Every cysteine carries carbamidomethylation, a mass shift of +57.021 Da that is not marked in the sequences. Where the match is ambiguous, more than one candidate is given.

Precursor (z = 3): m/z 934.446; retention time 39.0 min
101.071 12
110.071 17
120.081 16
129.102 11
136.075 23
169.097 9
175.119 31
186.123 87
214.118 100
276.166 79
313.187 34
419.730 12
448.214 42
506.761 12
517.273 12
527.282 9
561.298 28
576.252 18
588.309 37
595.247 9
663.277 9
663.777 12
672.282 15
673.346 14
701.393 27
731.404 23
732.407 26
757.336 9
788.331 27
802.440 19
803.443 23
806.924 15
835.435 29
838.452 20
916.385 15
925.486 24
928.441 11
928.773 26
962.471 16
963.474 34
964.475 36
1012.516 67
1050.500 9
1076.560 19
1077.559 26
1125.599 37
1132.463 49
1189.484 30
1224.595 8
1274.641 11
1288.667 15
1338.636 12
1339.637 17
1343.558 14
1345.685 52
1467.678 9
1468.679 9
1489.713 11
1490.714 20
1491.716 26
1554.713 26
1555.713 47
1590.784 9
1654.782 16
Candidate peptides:
  NW(+3.99)RDPDQTDGPGLGYLSSHIANVER, probable, 85%
Molecular formula: C119H181N37O42
Calculated monoisotopic mass: 2800.3165 Da
Bonds covered: 16 of 24
Protein's organism: Mus musculus
Order not shown by the fragments: N1-D4, P5-D6, T8-D9, P11-G12, N22-E24
Annotation:
101.071 12 imm Q
110.071 17 imm H
120.081 16 ?
129.102 11 ?
136.075 23 imm Y
169.097 9 ?
175.119 31 y1
186.123 87 internal NV-CO
214.118 100 internal NV
276.166 79 ?
313.187 34 ?
419.730 12 y7++
448.214 42 ?
506.761 12 y9++
517.273 12 y4
527.282 9 ?
561.298 28 ?
576.252 18 b4
588.309 37 y5
595.247 9 b10++
663.277 9 b12-H2O++
663.777 12 b12-H2O++ iso1
672.282 15 b12++
673.346 14 y12++
701.393 27 y6
731.404 23 ?
732.407 26 ?
757.336 9 b14++
788.331 27 b6
802.440 19 ?
803.443 23 ?
806.924 15 y15++
835.435 29 y16++
838.452 20 y7
916.385 15 b7
925.486 24 y8
928.441 11 parent-H2O+++
928.773 26 parent-NH3+++
962.471 16 ?
963.474 34 ?
964.475 36 ?
1012.516 67 y9
1050.500 9 ?
1076.560 19 ?
1077.559 26 ?
1125.599 37 y10
1132.463 49 b9
1189.484 30 b10
1224.595 8 ?
1274.641 11 ?
1288.667 15 y11
1338.636 12 ?
1339.637 17 ?
1343.558 14 b12
1345.685 52 y12
1467.678 9 ?
1468.679 9 ?
1489.713 11 ?
1490.714 20 ?
1491.716 26 ?
1554.713 26 ?
1555.713 47 ?
1590.784 9 ?
1654.782 16 ?

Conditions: Origin (species): Mus musculus. Conditions of this sample: material: blood plasma. Proteins were digested with trypsin. Fragmentation = HCD.